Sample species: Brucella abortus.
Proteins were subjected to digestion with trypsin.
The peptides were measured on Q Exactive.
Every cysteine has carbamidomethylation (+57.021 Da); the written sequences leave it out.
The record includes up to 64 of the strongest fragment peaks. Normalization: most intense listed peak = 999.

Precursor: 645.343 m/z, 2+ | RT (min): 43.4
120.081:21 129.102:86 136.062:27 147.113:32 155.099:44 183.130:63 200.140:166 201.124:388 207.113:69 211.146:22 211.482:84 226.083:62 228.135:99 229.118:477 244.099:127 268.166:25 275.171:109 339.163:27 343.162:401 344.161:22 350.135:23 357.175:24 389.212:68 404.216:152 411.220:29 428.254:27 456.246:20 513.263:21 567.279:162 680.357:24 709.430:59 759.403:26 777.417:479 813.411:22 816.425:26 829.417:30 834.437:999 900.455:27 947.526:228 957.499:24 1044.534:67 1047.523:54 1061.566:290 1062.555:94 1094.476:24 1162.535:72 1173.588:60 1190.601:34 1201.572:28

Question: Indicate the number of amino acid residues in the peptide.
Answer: The peptide has 12 residues.

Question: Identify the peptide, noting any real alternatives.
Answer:
#1 VENLGPLYEGAK: firm

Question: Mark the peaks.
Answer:
y8 834.437
y7 777.417
b2 229.118
b3 343.162
a2 201.124
y10 1061.566
y9 947.526
y2-H2O 200.140
y5 567.279
y4 404.216
y3 275.171
internal-NL 228.135
y1-H2O 129.102
y7²⁺ 389.212
y10-NH3 1044.534
y11-NH3 1173.588
y11 1190.601
y1 147.113
a4 428.254
y7-H2O 759.403
y8-H2O 816.425
internal-LGP 268.166
y6 680.357
internal-ENL 357.175
internal-YEG 350.135
internal-PL 211.146
b5 513.263
b4 456.246

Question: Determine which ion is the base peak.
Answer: You are looking at y8 at m/z 834.437, which corresponds to the last 8 residues (GPLYEGAK), charge 1+.

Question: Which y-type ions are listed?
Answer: y1, y3, y4, y5, y6, y7, y8, y9, y10 and y11.

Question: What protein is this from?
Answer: Glycine betaine/L-proline ABC transporter, periplasmic glycine betaine-binding protein, hypothetical (BruAb2_0494, Q578M1), residues 102 to 113.

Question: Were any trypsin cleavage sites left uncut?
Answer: Zero.